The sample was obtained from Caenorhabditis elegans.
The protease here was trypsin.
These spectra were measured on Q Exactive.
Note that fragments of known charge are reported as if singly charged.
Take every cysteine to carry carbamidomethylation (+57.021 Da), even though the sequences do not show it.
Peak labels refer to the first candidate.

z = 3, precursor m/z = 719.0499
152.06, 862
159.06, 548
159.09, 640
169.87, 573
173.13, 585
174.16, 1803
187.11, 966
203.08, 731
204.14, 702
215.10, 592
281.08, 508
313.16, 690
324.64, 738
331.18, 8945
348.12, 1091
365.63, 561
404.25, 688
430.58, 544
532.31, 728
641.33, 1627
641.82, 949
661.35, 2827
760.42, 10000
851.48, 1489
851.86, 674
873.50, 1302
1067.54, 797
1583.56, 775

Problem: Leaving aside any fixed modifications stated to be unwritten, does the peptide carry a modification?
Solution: No, none to report.

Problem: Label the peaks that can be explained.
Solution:
m/z 204.14: y2 +GK
m/z 404.25: y4 +SL
m/z 532.31: y5 +Q
m/z 661.35: y6 +E
m/z 331.18: y6^2+
m/z 760.42: y7 +V
m/z 873.50: y8 +I
m/z 215.10: b2 +VD
m/z 641.33: b6
m/z 851.48: b8 +PI
m/z 1067.54: b10 +TD
m/z 641.82: b12^2+ +NT
m/z 187.11: a2

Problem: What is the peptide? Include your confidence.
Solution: VDGNRVPITDNTIVEQSLGK
Confidence: confident, 99%
Also possible: n/a

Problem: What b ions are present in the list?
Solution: b2, b6, b8, b10 and b12.